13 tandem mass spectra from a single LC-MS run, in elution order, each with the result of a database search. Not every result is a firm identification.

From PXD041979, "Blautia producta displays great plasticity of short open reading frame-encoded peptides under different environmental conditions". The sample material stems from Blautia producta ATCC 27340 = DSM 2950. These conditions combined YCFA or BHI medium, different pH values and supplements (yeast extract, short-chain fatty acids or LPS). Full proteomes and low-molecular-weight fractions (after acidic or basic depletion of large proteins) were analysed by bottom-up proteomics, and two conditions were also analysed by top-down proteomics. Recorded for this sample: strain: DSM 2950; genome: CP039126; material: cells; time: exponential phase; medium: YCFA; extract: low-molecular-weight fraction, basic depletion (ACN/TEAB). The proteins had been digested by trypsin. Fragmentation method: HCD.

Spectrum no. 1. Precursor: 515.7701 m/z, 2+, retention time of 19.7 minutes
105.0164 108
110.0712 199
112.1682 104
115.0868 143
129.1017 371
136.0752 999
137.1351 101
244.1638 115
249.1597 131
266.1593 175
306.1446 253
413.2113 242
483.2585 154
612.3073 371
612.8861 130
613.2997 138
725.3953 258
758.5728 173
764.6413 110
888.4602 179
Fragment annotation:
- 413.2113: y3
- 612.3073: y5
- 725.3953: y6
- 888.4602: y7
- 306.1446: b3
- 115.0868: a2
- 266.1593: internal-HK
- 110.0712: imm. H
- 136.0752: imm. Y
ID: AAYLAQHKE (confidence 0.80)

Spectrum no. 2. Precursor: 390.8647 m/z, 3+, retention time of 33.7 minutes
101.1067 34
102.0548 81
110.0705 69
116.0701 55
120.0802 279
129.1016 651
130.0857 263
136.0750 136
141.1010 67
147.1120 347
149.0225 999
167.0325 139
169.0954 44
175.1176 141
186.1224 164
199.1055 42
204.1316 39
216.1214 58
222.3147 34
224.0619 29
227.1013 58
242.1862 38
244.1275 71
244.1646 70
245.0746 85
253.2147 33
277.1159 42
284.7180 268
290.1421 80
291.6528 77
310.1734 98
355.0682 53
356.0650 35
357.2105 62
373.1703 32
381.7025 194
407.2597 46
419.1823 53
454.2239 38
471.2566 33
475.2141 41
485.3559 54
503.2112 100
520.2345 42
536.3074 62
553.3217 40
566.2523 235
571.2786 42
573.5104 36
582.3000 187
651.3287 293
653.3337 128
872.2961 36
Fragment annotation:
- 147.1120: y1
- 310.1734: y2
- 571.2786: y4
- 242.1862: b2
- 357.2105: b3
- 471.2566: b4
- 129.1016: y1-H2O
- 130.0857: y1-NH3
- 454.2239: b4-NH3
- 291.6528: b5-H2O++
- 101.1067: a1
- 102.0548: imm. E
- 120.0802: imm. F
- 136.0750: imm. Y
ID: KLDNENFYK (confidence 0.95)

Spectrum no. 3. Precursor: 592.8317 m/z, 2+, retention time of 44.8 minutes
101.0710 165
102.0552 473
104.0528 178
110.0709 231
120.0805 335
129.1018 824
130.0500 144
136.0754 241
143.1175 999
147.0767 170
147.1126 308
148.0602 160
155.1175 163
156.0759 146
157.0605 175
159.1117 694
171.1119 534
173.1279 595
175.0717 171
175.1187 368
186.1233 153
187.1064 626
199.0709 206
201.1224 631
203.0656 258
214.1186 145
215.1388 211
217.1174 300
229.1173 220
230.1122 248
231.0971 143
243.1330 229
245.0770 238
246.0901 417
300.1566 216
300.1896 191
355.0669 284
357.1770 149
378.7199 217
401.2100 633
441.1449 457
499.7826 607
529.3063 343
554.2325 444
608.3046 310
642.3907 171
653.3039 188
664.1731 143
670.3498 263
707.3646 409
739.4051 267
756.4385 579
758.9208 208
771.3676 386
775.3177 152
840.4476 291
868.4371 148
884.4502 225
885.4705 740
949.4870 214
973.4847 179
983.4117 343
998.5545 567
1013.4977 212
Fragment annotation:
- 175.1187: y1
- 401.2100: y3
- 529.3063: y4
- 642.3907: y5
- 756.4385: y6
- 378.7199: y6++
- 885.4705: y7
- 998.5545: y8
- 499.7826: y8++
- 187.1064: b2
- 300.1896: b3
- 739.4051: y6-NH3
- 868.4371: y7-NH3
- 159.1117: a2
- 357.1770: internal-LEN
- 102.0552: imm. E
ID: SVLENLKPER (confidence 0.90)

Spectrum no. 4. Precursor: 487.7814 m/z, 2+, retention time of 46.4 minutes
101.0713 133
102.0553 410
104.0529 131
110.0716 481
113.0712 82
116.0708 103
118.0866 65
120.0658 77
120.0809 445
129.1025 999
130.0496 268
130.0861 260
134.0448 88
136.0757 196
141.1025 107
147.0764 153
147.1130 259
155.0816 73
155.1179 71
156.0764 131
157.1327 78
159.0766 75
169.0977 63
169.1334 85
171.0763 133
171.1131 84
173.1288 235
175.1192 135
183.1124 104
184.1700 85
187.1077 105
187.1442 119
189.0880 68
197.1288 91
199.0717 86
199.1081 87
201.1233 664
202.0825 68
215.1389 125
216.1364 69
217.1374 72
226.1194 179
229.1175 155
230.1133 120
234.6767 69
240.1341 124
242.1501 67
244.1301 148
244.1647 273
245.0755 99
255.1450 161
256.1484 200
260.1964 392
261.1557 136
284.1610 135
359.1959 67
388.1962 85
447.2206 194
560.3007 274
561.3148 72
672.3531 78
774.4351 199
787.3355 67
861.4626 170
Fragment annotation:
- 147.1130: y1
- 261.1557: y2
- 447.2206: y4
- 560.3007: y5
- 774.4351: y7
- 861.4626: y8
- 201.1233: b2
- 129.1025: y1-H2O
- 130.0861: y1-NH3
- 244.1301: y2-NH3
- 183.1124: b2-H2O
- 284.1610: b3-H2O
- 173.1288: a2
ID: ISTLLADNK (confidence 0.90)

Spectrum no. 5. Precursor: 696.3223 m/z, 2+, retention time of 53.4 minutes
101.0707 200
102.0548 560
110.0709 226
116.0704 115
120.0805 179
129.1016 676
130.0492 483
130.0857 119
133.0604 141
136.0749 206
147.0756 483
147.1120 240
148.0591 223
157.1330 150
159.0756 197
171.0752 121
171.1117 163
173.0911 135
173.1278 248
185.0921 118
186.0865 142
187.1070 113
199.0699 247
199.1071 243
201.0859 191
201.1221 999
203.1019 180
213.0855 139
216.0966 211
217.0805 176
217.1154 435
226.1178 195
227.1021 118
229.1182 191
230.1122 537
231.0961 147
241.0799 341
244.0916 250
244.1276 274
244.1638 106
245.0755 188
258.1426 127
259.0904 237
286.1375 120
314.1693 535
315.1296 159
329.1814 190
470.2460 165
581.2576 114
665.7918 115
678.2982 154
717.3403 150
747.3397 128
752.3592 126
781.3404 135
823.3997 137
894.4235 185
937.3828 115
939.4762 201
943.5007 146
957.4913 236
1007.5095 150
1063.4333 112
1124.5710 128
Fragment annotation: no assignments
ID: no peptide assigned

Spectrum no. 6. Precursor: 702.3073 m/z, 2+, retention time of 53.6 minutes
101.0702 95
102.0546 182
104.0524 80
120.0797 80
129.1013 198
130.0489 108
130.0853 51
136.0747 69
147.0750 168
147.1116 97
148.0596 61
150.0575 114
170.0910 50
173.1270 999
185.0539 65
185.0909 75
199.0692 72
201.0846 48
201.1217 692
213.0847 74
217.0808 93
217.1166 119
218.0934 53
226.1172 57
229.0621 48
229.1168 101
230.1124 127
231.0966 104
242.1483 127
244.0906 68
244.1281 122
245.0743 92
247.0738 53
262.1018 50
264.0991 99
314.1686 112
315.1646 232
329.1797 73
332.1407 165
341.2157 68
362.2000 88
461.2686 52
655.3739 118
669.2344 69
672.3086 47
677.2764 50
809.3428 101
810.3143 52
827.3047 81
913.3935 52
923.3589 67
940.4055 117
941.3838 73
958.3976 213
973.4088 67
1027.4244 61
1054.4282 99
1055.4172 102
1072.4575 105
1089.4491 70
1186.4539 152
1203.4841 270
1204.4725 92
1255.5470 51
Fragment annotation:
- 150.0575: y1
- 264.0991: y2
- 672.3086: y6
- 958.3976: y9
- 1089.4491: y10
- 1203.4841: y11
- 201.1217: b2
- 315.1646: b3
- 1027.4244: b10
- 247.0738: y2-NH3
- 941.3838: y9-NH3
- 1186.4539: y11-NH3
- 173.1270: a2
- 329.1797: internal-TIN
- 104.0524: imm. M
ID: TVNMGDNHGTINM (confidence 0.95)

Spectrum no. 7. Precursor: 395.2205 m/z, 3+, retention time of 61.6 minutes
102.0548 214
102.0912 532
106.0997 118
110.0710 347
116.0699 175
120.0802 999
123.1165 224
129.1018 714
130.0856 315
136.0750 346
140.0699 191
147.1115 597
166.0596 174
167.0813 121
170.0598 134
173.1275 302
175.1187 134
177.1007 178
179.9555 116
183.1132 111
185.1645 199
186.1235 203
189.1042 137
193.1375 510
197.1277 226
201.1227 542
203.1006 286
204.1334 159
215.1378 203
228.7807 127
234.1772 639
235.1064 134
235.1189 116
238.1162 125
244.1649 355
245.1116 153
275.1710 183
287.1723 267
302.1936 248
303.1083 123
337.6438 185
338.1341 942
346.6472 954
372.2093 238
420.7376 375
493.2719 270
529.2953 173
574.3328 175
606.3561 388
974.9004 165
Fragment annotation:
- 147.1115: y1
- 204.1334: y2
- 275.1710: y3
- 493.2719: y5
- 606.3561: y6
- 372.2093: y7++
- 420.7376: y8++
- 129.1018: y1-H2O
- 130.0856: y1-NH3
- 186.1235: y2-H2O
- 203.1006: a2
- 102.0548: imm. E
- 110.0710: imm. H
- 120.0802: imm. F
ID: TELPHIAFAGK (confidence 0.95)

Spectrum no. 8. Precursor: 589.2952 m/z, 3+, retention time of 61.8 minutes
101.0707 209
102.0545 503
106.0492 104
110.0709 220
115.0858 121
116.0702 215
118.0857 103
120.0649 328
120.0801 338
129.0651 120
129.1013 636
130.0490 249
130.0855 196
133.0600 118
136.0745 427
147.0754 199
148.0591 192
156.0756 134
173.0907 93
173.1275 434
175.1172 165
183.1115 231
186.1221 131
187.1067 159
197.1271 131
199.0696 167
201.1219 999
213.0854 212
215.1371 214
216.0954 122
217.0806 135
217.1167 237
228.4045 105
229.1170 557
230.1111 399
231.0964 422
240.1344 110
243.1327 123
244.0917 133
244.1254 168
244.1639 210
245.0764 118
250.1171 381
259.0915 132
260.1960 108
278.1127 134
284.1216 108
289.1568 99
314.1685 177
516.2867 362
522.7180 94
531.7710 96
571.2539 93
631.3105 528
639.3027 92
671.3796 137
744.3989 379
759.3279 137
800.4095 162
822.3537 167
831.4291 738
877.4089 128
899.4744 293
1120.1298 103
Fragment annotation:
- 175.1172: y1
- 289.1568: y2
- 516.2867: y4
- 631.3105: y5
- 744.3989: y6
- 831.4291: y7
- 822.3537: b7
- 102.0545: imm. E
- 120.0801: imm. F
ID: FKENDTSISLDNLNR (confidence 0.98)

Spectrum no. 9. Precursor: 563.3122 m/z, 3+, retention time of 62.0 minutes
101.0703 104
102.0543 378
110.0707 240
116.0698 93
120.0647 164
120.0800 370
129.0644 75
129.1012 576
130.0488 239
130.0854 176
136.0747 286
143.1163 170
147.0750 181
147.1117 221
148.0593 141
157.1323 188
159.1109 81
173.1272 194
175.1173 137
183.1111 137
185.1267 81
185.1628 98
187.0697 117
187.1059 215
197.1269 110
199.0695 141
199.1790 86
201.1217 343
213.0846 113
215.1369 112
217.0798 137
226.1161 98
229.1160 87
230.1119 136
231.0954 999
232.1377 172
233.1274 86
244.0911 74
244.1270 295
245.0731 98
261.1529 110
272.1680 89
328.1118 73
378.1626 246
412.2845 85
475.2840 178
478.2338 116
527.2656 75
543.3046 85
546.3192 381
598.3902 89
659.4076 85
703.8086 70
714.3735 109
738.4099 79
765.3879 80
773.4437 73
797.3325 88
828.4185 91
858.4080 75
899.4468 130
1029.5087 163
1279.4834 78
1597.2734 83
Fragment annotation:
- 147.1117: y1
- 261.1529: y2
- 475.2840: y4
- 546.3192: y5
- 659.4076: y6
- 773.4437: y7
- 412.2845: b4
- 598.3902: b6
- 1029.5087: b10
- 714.3735: b14++
- 129.1012: y1-H2O
- 130.0854: y1-NH3
- 244.1270: y2-NH3
- 143.1163: a2
ID: AVKISVDDSNIALTNK (confidence 0.99)

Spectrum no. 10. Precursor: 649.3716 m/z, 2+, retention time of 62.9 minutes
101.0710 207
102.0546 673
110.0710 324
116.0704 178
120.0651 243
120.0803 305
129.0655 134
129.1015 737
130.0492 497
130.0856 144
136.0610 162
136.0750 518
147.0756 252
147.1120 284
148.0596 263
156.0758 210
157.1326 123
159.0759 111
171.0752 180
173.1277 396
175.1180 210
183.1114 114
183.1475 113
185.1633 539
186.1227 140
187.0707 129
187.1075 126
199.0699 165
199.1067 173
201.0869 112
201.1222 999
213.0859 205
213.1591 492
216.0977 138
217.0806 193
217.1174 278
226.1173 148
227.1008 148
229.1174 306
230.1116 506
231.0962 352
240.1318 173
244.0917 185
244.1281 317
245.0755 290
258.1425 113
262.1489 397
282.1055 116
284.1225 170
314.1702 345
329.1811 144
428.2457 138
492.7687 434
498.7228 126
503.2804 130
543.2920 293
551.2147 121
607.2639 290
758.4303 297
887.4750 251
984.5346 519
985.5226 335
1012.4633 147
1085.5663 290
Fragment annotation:
- 147.1120: y1
- 503.2804: y5
- 758.4303: y8
- 887.4750: y9
- 984.5346: y10
- 492.7687: y10++
- 1085.5663: y11
- 543.2920: y11++
- 213.1591: b2
- 129.1015: y1-H2O
- 130.0856: y1-NH3
- 258.1425: y2-H2O
- 185.1633: a2
- 284.1225: internal-PEG
- 102.0546: imm. E
ID: IVTPEGVVVAGEK (confidence 0.95)

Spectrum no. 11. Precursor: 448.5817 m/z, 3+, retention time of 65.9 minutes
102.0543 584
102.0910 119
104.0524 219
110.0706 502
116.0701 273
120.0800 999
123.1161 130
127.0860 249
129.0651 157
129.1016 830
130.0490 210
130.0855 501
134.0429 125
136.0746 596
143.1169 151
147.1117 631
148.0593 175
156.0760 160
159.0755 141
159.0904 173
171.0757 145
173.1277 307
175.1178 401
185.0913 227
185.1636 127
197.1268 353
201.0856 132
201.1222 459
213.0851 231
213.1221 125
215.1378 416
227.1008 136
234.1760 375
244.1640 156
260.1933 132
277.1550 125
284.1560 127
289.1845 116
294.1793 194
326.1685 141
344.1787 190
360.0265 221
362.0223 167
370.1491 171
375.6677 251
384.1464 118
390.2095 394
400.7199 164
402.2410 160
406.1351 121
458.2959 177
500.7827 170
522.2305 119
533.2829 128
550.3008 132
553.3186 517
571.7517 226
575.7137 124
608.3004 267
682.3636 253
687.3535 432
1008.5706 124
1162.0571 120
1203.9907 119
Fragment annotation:
- 147.1117: y1
- 294.1793: y2
- 550.3008: y5
- 687.3535: y6
- 400.7199: y7++
- 500.7827: y9++
- 344.1787: b3
- 129.1016: y1-H2O
- 130.0855: y1-NH3
- 277.1550: y2-NH3
- 326.1685: b3-H2O
- 102.0543: a1
- 215.1378: a2
- 110.0706: imm. H
- 120.0800: imm. F
ID: EITSIIHQAGFK (confidence 0.95)

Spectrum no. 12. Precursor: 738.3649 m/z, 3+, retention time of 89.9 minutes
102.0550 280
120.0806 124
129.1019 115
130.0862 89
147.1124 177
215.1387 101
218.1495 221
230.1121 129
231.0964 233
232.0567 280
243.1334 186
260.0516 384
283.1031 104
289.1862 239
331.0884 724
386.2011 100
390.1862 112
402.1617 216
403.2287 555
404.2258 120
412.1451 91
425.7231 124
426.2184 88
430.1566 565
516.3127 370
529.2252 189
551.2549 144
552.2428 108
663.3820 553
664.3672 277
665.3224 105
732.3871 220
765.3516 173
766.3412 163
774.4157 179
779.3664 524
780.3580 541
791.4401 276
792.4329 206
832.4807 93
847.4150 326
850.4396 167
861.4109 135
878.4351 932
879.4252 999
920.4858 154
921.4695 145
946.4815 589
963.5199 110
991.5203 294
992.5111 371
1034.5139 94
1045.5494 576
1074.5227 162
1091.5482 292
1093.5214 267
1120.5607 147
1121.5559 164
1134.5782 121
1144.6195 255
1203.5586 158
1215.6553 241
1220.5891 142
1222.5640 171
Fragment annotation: no assignments
ID: unassigned

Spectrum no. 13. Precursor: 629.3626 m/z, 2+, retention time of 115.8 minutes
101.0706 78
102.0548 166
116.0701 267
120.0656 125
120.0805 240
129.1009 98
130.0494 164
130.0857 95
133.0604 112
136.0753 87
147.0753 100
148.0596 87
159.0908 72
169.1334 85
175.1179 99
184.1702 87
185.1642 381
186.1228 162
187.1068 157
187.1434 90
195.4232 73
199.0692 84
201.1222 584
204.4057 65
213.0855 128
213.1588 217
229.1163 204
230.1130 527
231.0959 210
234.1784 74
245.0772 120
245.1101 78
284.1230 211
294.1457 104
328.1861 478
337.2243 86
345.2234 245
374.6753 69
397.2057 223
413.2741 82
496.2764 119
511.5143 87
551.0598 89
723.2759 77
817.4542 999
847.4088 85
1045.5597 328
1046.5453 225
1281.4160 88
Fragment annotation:
- 175.1179: y1
- 345.2234: y3
- 817.4542: y7
- 1045.5597: y9
- 213.1588: b2
- 328.1861: b3
- 185.1642: a2
- 120.0805: imm. F
ID: VLDLPFIDGIR (confidence 0.65)